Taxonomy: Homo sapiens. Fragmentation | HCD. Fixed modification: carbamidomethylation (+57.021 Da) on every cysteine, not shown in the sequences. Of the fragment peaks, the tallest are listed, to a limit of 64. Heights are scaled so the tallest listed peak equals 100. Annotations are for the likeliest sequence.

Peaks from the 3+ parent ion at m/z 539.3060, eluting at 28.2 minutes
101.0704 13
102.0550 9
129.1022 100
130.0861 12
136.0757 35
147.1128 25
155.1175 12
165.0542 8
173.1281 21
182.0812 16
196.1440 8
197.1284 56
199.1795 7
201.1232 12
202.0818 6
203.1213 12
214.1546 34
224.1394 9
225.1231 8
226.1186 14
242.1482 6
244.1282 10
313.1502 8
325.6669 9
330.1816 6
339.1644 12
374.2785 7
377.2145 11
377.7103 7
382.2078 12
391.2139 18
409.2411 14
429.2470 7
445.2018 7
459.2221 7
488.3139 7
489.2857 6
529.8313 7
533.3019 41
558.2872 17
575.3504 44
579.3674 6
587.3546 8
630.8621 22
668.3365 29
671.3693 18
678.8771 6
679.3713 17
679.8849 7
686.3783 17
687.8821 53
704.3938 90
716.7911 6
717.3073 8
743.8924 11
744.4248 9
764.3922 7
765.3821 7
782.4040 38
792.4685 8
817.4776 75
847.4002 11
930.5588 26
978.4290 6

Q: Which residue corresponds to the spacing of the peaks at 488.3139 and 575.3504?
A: The gap equals 87.0365 and corresponds to serine (S), which has a residue mass of 87.0320.

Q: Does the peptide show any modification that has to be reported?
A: No.

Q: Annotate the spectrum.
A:
y1+ +K 147.11
y3+ +KV 374.28
y4+ +N 488.31
y5+ +S 575.35
y6+ +E 704.39
y7+ +I 817.48
y7++ 409.24
y8+ +I 930.56
y9++ +K 529.83
y11++ +SD 630.86
y12++ +N 687.88
y13++ +L 744.42
b2+ +QL 242.15
y1-H2O+ 129.10
y1-NH3+ 130.09
y6-H2O+ 686.38
y12-H2O++ 678.88
y12-NH3++ 679.37
b2-H2O+ 224.14
b2-NH3+ 225.12
b3-NH3+ 339.16
b6-H2O+ 668.34
b7-NH3+ 782.40
b7-H2O++ 391.21
a1+ 101.07
a2+ 214.15
parent-H2O+++ 533.30
int NS 202.08
int DK 244.13
int SNKV 429.25
int NSDK 445.20
int ESNK 459.22
immonium E 102.06

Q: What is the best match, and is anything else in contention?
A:
1. QLNSDKIIESNKVK, probability 0.99

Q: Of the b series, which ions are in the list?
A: b2.